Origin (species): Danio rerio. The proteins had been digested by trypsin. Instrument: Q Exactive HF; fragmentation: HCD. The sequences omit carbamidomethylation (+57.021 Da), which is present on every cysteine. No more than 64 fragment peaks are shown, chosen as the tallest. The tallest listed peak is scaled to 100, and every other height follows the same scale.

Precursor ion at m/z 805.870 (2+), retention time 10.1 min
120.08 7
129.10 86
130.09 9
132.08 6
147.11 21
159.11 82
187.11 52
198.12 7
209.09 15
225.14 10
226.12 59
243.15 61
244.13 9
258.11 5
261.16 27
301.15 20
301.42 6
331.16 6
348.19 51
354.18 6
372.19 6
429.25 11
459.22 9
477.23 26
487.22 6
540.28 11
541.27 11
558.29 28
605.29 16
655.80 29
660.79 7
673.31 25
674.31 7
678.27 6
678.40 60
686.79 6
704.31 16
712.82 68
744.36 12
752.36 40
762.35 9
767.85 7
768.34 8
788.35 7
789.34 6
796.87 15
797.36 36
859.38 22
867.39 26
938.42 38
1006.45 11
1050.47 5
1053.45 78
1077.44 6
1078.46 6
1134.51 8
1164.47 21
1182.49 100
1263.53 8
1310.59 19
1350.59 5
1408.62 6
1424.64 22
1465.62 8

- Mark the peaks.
  120.08	immonium F
129.10	y1-H2O
130.09	y1-NH3
147.11	y1
159.11	a2
187.11	b2
243.15	y2-H2O
244.13	y2-NH3
258.11	internal QE
261.16	y2
301.15	b3
331.16	y3-NH3
348.19	y3
354.18	internal NKE-H2O
372.19	internal NKE
429.25	b4
459.22	y4-H2O
477.23	y4
487.22	internal NKED
540.28	b5-H2O
541.27	b5-NH3
558.29	b5
605.29	y5
655.80	y11++
673.31	b6
704.31	y12-NH3++
712.82	y12++
744.36	b7
752.36	y6
762.35	y13++
796.87	parent-H2O++
797.36	parent-NH3++
859.38	b8
867.39	y7
938.42	y8
1006.45	b9
1053.45	y9
1134.51	b10
1164.47	y10-H2O
1182.49	y10
1263.53	b11
1310.59	y11
1350.59	b12
1424.64	y12

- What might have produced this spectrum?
  SVNKEDADFQESNK, 99%